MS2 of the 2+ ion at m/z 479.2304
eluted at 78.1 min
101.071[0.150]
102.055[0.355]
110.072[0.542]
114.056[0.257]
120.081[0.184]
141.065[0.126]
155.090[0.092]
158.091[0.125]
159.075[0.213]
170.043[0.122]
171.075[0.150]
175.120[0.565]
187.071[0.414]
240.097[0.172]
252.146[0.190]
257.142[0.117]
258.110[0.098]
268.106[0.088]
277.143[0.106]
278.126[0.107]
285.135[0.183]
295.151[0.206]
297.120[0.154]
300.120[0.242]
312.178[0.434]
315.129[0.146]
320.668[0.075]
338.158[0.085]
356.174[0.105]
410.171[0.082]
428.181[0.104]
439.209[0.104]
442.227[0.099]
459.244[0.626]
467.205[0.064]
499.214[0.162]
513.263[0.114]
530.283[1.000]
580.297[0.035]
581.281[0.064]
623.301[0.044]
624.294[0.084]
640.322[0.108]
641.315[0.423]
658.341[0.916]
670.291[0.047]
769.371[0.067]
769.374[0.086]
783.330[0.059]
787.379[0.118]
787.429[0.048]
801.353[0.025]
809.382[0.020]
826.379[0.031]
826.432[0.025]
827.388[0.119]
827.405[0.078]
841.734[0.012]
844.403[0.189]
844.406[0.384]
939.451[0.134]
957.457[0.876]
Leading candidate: [+42.0106]-AGEQAFHR
Est. probability: 0.99
Modifications: acetylation on the N-terminus
Formula: C41H60N14O13
Explained intensity: 82%
Precursor neutral mass: 956.446 Da
Labelled peaks: 101.071 (imm. Q); 102.055 (imm. E); 110.072 (imm. H); 114.056 (b1); 120.081 (imm. F); 158.091 (y1-NH3); 159.075 (int GE-CO); 171.075 (b2); 175.120 (y1); 187.071 (int GE); 240.097 (int EQ-H2O); 257.142 (int FH-CO); 258.110 (int EQ); 285.135 (int FH); 295.151 (y2-NH3); 297.120 (int GEQ-H2O); 300.120 (b3); 312.178 (y2); 315.129 (int GEQ); 356.174 (int AFH); 410.171 (b4-H2O); 428.181 (b4); 442.227 (y3-NH3); 459.244 (y3); 499.214 (b5); 513.263 (y4-NH3); 530.283 (y4); 641.315 (y5-NH3); 658.341 (y5); 769.374 (y6-H2O); 783.330 (b7); 787.379 (y6); 827.388 (y7-NH3); 844.406 (y7); 957.457 (parent)

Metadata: The study asks how abscisic acid signalling through protein phosphorylation changes during after-ripening, when barley seed dormancy is lost. Phosphoproteomes of embryos from barley grains were compared. The sample: organism: Hordeum vulgare; material: seed embryo; extract: phosphopeptide enrichment (HAMMOC). The digesting enzyme was trypsin. The data come from TripleTOF 5600.